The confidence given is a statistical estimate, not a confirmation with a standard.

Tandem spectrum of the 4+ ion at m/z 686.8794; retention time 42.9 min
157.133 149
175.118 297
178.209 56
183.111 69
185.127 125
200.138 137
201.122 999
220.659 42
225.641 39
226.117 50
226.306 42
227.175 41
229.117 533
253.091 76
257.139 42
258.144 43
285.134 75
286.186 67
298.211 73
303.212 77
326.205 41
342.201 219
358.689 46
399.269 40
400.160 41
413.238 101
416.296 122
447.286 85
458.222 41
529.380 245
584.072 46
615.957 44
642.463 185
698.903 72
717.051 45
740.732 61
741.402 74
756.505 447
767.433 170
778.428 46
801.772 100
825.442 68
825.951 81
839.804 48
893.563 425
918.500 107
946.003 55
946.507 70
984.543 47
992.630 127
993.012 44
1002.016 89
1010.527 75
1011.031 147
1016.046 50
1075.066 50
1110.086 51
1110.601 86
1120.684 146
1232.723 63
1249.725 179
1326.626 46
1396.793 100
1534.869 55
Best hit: DLLALAKEEIDHFEQVHNIIIKR (prob. 0.99)
Formula: C124H202N34O36 | Mass error: -5.0 ppm | Intensity explained: 81% | Protein match: tRNA--hydroxylase (Fjoh_3409, A5FEF3) | Residues: 56-78 | Organism: Flavobacterium johnsoniae | Precursor neutral mass: 2743.488 Da | Residues whose order the peaks leave open: D1-L2, A6-K7, E9-D11
Fragment matches: 175.118 y1 +R; 303.212 y2 +K; 416.296 y3 +I; 529.380 y4 +I; 642.463 y5 +I; 756.505 y6 +N; 893.563 y7 +H; 447.286 y7^2+; 992.630 y8 +V; 1120.684 y9 +Q; 1249.725 y10 +E; 1396.793 y11 +F; 698.903 y11^2+; 767.433 y12^2+ +H; 946.003 y15^2+ +EID; 1010.527 y16^2+ +E; 1110.086 y18^2+ +AK; 801.772 y20^3+ +AL; 229.117 b2 +DL; 342.201 b3 +L; 413.238 b4 +A; 286.186 y2-17; 399.269 y3-17; 200.138 y3-17^2+; 1002.016 y16-17^2+; 201.122 a2; 157.133 internal LA-28; 185.127 internal LA; 227.175 internal LL; 253.091 internal DH; 257.139 internal HF-28; 258.144 internal KE; 285.134 internal HF; 298.211 internal LLA; 400.160 internal DHF; 458.222 internal AKEE; 946.507 y15^2+ M+1; 1011.031 y16^2+ M+1

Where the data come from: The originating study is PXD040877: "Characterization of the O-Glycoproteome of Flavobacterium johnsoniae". The sample was taken from Flavobacterium johnsoniae UW101. Recorded for this sample: strain: UW101; material: soluble fraction; extract: SDS-PAGE gel bands, trypsin digest. Peptides were generated by digestion with trypsin. What were the spectra measured on? Orbitrap Fusion Lumos.